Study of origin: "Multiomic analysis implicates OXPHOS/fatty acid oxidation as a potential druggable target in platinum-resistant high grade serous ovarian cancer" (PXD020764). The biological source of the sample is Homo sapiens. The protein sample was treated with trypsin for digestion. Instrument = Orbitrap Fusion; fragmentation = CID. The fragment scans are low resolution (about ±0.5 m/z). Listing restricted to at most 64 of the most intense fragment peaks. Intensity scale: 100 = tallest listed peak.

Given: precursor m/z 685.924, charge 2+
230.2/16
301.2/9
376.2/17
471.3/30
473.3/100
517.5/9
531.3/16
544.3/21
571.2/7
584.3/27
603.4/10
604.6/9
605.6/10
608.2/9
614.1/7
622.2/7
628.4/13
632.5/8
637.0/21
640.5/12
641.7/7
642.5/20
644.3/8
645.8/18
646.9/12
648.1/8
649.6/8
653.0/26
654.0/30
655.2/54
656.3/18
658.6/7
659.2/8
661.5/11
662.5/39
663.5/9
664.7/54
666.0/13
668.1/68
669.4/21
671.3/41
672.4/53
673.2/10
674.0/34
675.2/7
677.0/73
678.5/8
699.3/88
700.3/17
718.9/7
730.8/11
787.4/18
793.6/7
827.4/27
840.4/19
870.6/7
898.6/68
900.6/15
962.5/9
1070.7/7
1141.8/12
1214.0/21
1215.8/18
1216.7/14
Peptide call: (tmt)-AK(ac)LDQAPK(tmt), confident
Formula: C56[13C]8H109N13[15N]2O17 | Theoretical neutral mass: 1369.8335 Da | Intensity explained: 42% | Backbone bonds with an ion: 7 of 7 | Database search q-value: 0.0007 | Protein match: B-cell CLL/lymphoma 9-like protein (BCL9L, Q86UU0) | Protein positions: 274-281 | Order not fixed by the main ion series: none
Matched peaks: [(376.2, "y1"), (473.3, "y2"), (544.3, "y3"), (672.4, "y4"), (787.4, "y5"), (900.6, "y6"), (1070.7, "y7"), (301.2, "b1"), (471.3, "b2"), (584.3, "b3"), (699.3, "b4"), (827.4, "b5"), (898.6, "b6"), (870.6, "a6"), (677.0, "precursor-H2O(2+)"), (700.3, "b4 isotope")]